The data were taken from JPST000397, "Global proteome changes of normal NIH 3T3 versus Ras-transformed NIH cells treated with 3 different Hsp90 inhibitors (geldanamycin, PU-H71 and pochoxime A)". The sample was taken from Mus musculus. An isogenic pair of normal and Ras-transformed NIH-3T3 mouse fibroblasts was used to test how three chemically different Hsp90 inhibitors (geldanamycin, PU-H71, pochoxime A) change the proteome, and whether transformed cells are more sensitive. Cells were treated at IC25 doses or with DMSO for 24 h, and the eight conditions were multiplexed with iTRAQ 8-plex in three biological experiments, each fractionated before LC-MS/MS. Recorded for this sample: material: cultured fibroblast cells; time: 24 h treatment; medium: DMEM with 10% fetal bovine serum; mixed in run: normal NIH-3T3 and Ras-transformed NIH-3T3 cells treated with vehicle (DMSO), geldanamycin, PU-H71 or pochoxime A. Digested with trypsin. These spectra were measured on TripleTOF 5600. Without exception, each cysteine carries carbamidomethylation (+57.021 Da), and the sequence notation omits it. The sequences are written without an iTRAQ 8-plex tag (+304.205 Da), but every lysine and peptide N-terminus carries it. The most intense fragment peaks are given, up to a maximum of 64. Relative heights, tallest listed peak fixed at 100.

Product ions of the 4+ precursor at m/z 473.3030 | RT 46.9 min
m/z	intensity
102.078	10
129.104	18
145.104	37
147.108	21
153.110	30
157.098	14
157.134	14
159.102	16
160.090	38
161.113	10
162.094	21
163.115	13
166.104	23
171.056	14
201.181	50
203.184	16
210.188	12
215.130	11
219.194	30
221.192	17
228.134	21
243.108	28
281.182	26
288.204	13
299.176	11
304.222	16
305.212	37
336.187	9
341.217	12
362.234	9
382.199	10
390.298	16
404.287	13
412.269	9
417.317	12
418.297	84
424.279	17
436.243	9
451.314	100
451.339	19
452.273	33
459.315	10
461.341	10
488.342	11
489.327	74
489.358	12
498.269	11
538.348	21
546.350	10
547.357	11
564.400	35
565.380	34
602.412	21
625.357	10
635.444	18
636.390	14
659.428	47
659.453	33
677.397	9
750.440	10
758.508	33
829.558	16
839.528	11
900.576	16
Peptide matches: {"IALGVAAINQAIK": "very high, 99%"}
Molecular formula: C72[13C]14H152N22[15N]2O22 | Monoisotopic mass: 1889.1923 Da | Source protein: IQ motif containing GTPase activating protein 3 (Iqgap3, F8VQ29) | Position in protein: 610-622 | Neutral mass: 1889.183 Da | Stretches of unproven order: I8-Q10
Matched peaks: {"GVA internal": 228.134, "intact tag": 305.212, "ALGV internal": 341.217, "a1": 390.298, "b1": 418.297, "y1": 451.314, "a2": 461.341, "b2": 489.327, "y2": 564.400, "b3": 602.412, "y3": 635.444, "y10-17^2": 636.390, "b4": 659.428, "b5": 758.508, "b6": 829.558, "b7": 900.576}